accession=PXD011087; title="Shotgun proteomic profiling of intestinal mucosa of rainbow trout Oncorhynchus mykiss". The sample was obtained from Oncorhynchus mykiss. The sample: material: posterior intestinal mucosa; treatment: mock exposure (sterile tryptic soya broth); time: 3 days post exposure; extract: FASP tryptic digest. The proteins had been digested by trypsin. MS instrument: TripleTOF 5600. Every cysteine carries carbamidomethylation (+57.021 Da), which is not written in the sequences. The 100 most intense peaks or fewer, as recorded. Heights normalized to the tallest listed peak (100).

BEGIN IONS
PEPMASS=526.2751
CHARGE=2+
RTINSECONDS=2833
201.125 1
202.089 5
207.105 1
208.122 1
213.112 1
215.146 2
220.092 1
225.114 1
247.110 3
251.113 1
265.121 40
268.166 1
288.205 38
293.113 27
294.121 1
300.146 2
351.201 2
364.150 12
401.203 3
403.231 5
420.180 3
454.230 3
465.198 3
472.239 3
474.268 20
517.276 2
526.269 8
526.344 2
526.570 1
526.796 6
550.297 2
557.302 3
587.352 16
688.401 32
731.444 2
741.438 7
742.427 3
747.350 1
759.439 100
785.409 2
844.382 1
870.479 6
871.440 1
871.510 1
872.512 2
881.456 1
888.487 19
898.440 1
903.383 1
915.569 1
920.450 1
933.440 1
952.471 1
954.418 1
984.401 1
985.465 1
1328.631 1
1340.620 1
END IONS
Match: YEATLADLR, probability 99%
Elemental formula: C46H74N12O16; Monoisotopic mass: 1050.5346 Da; Intensity explained: 81%; Measured neutral mass: 1050.536 Da; Residues the ladder does not order: L8-R9
Matched peaks:
| m/z | ion |
|---|---|
| 265.121 | a2 |
| 288.205 | y2 |
| 293.113 | b2 |
| 364.150 | b3 |
| 401.203 | internal TLAD |
| 403.231 | y3 |
| 465.198 | b4 |
| 474.268 | y4 |
| 517.276 | p-H2O^2 |
| 587.352 | y5 |
| 688.401 | y6 |
| 741.438 | y7-H2O |
| 759.439 | y7 |
| 870.479 | y8-H2O |
| 871.440 | y8-NH3 |
| 888.487 | y8 |